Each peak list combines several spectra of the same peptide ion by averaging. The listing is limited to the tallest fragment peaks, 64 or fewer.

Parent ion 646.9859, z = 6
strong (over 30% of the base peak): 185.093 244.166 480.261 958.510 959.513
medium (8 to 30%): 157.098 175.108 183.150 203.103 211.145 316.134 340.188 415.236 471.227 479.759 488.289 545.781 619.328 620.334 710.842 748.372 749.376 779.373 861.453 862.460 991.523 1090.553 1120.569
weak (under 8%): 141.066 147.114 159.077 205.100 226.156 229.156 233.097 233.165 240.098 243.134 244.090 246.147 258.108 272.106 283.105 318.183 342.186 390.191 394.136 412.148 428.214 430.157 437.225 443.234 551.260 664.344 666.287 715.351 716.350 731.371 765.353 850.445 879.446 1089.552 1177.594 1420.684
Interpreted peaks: 551.26 [b5], 664.34 [b6], 779.37 [b7], 390.19 [b7(2+)], 991.52 [b9], 1120.57 [b10], 1177.59 [b11], 1420.68 [b13], 710.84 [b13(2+)]
Assignment: LGEHNIDVLEGNEQFINAAKIITHPNFNGNTLDND
Certainty: 0.60

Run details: Sample species: Escherichia coli. Fragmentation was carried out by HCD.